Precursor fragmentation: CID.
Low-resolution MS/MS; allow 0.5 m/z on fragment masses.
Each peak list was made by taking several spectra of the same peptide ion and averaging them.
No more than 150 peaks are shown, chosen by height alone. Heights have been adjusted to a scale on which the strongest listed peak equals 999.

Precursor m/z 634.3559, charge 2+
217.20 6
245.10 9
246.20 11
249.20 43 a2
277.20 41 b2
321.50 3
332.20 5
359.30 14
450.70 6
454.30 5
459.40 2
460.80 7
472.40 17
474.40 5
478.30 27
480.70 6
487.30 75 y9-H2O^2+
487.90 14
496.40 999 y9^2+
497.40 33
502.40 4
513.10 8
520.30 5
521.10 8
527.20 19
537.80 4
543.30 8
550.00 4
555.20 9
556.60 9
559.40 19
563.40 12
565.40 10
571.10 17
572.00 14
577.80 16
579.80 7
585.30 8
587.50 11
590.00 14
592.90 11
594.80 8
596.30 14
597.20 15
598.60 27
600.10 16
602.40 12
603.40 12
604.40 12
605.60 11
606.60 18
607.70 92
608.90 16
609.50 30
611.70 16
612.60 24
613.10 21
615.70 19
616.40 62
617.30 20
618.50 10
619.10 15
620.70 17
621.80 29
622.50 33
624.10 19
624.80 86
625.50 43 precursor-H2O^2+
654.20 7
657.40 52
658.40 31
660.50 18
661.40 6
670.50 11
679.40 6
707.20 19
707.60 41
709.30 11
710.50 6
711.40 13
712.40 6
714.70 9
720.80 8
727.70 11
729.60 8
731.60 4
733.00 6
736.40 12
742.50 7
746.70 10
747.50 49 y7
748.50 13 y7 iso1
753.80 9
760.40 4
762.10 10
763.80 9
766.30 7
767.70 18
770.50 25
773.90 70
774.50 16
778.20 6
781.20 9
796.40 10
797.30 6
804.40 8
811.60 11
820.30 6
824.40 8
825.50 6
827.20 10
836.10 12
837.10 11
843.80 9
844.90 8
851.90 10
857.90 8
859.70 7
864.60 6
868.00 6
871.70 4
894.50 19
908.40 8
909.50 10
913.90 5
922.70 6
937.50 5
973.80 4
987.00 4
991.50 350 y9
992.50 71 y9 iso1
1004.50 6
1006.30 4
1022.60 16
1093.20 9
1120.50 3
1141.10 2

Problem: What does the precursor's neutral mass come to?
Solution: 1266.697 Da; that is (m/z − 1.00728) times 2.

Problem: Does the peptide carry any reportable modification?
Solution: None.

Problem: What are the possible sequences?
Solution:
  LYPFSTSILAR (prob. 99%)

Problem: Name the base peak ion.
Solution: The annotation at m/z 496.40 is y9^2+, which stands for the last 9 residues (PFSTSILAR), charge 2+.

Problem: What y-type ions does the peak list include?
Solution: y7 and y9.